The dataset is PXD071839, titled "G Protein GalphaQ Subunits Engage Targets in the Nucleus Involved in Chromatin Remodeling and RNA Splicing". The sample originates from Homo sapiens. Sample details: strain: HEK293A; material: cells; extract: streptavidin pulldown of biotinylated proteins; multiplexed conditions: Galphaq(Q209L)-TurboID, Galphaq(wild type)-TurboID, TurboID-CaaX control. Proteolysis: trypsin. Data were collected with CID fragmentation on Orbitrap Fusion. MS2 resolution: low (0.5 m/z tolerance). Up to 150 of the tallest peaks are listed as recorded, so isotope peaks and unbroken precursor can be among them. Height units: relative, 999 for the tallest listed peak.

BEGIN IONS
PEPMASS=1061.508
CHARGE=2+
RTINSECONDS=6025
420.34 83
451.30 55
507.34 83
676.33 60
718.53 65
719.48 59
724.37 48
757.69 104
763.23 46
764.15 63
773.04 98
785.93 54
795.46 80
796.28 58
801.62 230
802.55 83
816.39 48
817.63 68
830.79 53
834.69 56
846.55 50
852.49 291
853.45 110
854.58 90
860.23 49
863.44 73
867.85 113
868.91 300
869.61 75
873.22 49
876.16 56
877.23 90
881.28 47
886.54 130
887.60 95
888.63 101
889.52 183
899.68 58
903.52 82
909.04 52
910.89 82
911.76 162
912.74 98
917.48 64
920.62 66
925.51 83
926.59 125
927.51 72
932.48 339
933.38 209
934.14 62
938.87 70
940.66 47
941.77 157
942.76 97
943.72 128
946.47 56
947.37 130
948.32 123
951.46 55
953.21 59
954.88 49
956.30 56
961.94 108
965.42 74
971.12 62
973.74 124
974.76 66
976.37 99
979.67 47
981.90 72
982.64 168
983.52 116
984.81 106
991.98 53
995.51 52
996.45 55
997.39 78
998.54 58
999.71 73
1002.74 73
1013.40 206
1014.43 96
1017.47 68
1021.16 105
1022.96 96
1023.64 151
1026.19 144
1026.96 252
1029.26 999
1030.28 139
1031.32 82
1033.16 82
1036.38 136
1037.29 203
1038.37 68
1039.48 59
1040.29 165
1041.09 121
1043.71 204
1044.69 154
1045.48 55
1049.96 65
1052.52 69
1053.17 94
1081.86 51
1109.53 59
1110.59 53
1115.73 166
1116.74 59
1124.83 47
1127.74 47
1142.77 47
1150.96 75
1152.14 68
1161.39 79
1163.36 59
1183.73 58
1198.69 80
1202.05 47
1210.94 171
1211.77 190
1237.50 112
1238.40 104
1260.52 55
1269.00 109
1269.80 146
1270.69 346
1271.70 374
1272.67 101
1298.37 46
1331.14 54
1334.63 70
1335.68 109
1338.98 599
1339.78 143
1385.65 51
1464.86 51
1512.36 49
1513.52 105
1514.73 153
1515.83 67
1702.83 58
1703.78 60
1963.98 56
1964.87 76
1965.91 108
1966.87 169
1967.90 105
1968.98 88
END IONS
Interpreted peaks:
ion	m/z
y(7)	795.46
y(8)	926.59
y(9)	1013.40
y(9)^2+	507.34
y(11)	1183.73
y(12)	1270.69
y(13)	1385.65
y(16)	1702.83
b(1)	420.34
b(5)	852.49
y(9)-H2O	995.51
b(5) iso1	853.45
y(8) iso1	927.51
y(9) iso1	1014.43
y(16) iso1	1703.78
Putative peptide: (tmtpro)-DESTDSGLSMSSYSVPR - 0.90
Formula: C81[13C]7H141N21[15N]2O35S; Calculated mass: 2120.9857 Da; Explained intensity: 11%; Organism: Homo sapiens; Neutral mass: 2121.001 Da; Order not fixed by the main ion series: E2-T4, G7-L8, S11-R17